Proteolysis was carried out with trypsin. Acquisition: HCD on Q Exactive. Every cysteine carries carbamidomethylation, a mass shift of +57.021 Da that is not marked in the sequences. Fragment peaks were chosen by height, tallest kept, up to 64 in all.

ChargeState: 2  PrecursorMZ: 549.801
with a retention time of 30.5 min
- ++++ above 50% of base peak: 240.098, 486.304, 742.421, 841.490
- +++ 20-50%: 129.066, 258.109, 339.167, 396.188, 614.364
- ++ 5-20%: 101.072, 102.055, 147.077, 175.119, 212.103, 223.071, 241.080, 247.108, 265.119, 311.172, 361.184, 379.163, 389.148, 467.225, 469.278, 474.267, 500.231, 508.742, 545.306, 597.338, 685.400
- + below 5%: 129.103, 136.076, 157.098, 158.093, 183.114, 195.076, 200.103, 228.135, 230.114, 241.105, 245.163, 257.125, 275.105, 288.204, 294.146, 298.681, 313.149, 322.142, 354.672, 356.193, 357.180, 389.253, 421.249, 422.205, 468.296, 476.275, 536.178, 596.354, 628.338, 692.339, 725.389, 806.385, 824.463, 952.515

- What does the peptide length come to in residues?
  It has 10 residues.

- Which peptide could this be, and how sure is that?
    EQVGAQPTLR - 99%

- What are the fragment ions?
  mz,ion
101.072,imm(Q)
102.055,a1
129.066,int(GA)
129.103,int(VG-CO)
157.098,int(VG)
158.093,y1-NH3
175.119,y1
200.103,int(AQ)
228.135,int(QV)
230.114,a2
240.098,b2-H2O
241.080,b2-NH3
257.125,int(GAQ)
258.109,b2
288.204,y2
298.681,y5-H2O 2+
339.167,b3-H2O
356.193,int(QVGA)
357.180,b3
389.253,y3
396.188,b4-H2O
421.249,y8 2+
467.225,b5-H2O
468.296,y4-H2O
469.278,y4-NH3
476.275,y9-H2O 2+
486.304,y4
596.354,y5-H2O
597.338,y5-NH3
614.364,y5
685.400,y6
692.339,b7-H2O
725.389,y7-NH3
742.421,y7
824.463,y8-NH3
841.490,y8
952.515,y9-NH3

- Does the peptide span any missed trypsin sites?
  There are none.

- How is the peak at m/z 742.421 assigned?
  m/z 742.421, ion y7, the last 7 residues (GAQPTLR), charge 1+.

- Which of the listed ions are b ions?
  b2 and b3.